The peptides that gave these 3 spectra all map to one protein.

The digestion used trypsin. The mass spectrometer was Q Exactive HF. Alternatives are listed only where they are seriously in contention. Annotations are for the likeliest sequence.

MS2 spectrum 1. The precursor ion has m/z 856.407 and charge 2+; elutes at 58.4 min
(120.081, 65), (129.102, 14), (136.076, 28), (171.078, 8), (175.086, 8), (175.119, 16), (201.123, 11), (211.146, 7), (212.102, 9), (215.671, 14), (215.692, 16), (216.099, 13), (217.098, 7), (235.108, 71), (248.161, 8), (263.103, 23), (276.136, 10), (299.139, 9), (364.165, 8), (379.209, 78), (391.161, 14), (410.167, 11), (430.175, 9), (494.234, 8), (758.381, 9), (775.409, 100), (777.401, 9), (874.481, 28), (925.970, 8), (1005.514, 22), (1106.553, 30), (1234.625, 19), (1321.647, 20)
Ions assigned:
175.119,y1 +R
379.209,y3 +FG
494.234,y4 +D
775.409,y7 +PLA
874.481,y8 +V
1005.514,y9 +M
1106.553,y10 +T
1234.625,y12 +GA
1321.647,y13 +S
263.103,b2 +DF
391.161,b3 +Q
758.381,y7-NH3
235.108,a2
211.146,internal-PL
216.099,internal-QS
276.136,internal-FQ
120.081,Imm-F
Proposed peptides:
#1 DFQSGATMVPLADFGR	firm

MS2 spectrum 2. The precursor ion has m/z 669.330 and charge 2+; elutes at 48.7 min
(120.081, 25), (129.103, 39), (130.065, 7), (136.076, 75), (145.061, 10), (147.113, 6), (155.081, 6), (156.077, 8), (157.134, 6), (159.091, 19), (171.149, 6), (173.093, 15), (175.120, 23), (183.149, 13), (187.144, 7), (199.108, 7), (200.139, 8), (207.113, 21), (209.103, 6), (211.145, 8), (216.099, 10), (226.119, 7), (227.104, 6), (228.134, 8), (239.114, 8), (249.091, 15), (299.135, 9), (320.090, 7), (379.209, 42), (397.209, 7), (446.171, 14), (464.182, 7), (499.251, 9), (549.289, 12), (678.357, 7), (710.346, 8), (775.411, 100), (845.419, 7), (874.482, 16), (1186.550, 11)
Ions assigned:
175.120,y1 +R
379.209,y3 +FG
678.357,y6 +LAD
775.411,y7 +P
874.482,y8 +V
145.061,b2 +SG
216.099,b3 +A
464.182,b5 +TM[+15.9949]
299.135,b4-H2O
446.171,b5-H2O
499.251,b6-CH4SO
155.081,internal-AT-H2O
173.093,internal-AT
183.149,internal-PL-CO
211.145,internal-PL
249.091,internal-TM[+15.9949]
397.209,internal-PLAD
120.081,Imm-F
Proposed peptides:
#1 SGATM[+15.9949]VPLADFGR	firm

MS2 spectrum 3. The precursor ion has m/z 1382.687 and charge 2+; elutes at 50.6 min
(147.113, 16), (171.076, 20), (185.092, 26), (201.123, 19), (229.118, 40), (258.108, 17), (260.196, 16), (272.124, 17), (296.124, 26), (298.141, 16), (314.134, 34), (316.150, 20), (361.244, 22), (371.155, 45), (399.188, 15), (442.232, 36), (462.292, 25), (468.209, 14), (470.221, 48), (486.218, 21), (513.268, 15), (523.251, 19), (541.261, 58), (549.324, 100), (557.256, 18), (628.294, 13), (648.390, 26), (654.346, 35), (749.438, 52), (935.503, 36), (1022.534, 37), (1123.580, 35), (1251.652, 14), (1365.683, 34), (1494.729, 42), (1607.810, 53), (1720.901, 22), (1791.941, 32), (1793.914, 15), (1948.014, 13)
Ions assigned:
147.113,y1 +K
260.196,y2 +L
361.244,y3 +T
462.292,y4 +T
549.324,y5 +S
648.390,y6 +V
749.438,y7 +T
935.503,y9 +GQ[+0.9840]
1022.534,y10 +S
1123.580,y11 +T
1251.652,y12 +Q
1365.683,y13 +N
1494.729,y14 +E
1607.810,y15 +I
1720.901,y16 +I
1791.941,y17 +A
1948.014,y19 +GV
229.118,b2 +VE
316.150,b3 +S
298.141,b3-H2O
399.188,b4-H2O
486.218,b5-H2O
201.123,a2
185.092,internal-SP
272.124,internal-SPS
296.124,internal-PSE-H2O
314.134,internal-PSE
371.155,internal-PSEG
470.221,internal-PSEGV
541.261,internal-PSEGVA
Proposed peptides:
#1 VESTSPSEGVAIIENQTSGQ[+0.9840]TVSTTLK	good

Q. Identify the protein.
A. Aspergillopepsin, putaitve (AFUA_7G01200, Q4WAG2, Aspergillus fumigatus).

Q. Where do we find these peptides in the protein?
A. VESTSPSEGVAIIENQTSGQTVSTTLK (168-194), DFQSGATMVPLADFGR (213-228), SGATMVPLADFGR (216-228).

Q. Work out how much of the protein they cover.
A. Covered: 43 of 277 residues = 16%.